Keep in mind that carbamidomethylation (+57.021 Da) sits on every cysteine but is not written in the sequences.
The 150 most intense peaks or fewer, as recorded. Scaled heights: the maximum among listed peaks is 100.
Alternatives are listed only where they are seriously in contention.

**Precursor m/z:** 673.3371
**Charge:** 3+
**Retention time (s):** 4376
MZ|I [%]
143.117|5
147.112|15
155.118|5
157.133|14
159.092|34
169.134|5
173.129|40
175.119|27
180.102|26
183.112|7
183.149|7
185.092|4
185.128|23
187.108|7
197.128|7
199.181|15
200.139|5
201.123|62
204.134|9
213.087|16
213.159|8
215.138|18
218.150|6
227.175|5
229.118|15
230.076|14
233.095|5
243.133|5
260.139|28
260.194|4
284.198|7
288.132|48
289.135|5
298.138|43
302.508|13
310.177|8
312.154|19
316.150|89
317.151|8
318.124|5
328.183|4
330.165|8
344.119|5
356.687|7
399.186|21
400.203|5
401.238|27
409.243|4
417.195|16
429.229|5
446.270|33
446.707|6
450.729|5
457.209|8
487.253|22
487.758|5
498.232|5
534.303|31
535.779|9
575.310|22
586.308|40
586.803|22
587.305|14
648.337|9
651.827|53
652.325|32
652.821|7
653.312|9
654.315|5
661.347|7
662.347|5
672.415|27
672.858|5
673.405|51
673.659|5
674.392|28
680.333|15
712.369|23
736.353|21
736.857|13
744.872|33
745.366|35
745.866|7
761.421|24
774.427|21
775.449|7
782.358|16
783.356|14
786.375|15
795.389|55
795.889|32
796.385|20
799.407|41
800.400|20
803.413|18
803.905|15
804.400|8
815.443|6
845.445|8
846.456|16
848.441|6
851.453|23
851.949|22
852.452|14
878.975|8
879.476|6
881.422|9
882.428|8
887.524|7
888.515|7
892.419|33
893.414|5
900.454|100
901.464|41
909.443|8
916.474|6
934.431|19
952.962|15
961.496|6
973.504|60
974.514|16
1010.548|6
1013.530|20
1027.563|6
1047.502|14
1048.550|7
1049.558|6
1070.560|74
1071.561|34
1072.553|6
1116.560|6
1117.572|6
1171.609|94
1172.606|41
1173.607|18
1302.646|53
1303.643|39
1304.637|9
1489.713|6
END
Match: LSDITWMTGITSHEGTLR, probability 99%
Modified residues: none | Bond coverage: 15 of 17 | Stretches of unproven order: G15-L17
Interpreted peaks: 159.092 -> immonium W, 173.129 -> a2, 175.119 -> y1, 183.112 -> b2-H2O, 197.128 -> int(IT-H2O), 201.123 -> b2, 215.138 -> int(IT), 229.118 -> int(DI), 233.095 -> int(MT), 260.139 -> int(TW-CO), 288.132 -> int(TW), 289.135 -> int(TW) iso1, 298.138 -> b3-H2O, 312.154 -> int(DIT-H2O), 316.150 -> b3, 317.151 -> b3 iso1, 318.124 -> int(WM), 330.165 -> int(DIT), 356.687 -> y6²⁺, 400.203 -> y7²⁺, 401.238 -> a4, 417.195 -> int(SDIT), 429.229 -> b4, 446.270 -> y4, 450.729 -> y8²⁺, 535.779 -> y10²⁺, 575.310 -> y5, 586.308 -> y11²⁺, 651.827 -> y12²⁺, 652.325 -> y12²⁺ iso1, 652.821 -> y12²⁺ iso2, 712.369 -> y6, 736.353 -> y13-NH3²⁺, 736.857 -> y13-NH3²⁺ iso1, 744.872 -> y13²⁺, 786.375 -> y14-H2O²⁺, 795.389 -> y14²⁺, 795.889 -> y14²⁺ iso1, 796.385 -> y14²⁺ iso2, 799.407 -> y7, 900.454 -> y8, 901.464 -> y8 iso1, 909.443 -> y16²⁺, 952.962 -> y17²⁺, 1013.530 -> y9, 1070.560 -> y10, 1071.561 -> y10 iso1, 1171.609 -> y11, 1172.606 -> y11 iso1, 1173.607 -> y11 iso2, 1302.646 -> y12, 1303.643 -> y12 iso1, 1304.637 -> y12 iso2

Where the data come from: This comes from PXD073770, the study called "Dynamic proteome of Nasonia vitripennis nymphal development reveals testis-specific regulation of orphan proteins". This one is from Nasonia vitripennis. Protease used: trypsin. The instrument was Q Exactive HF.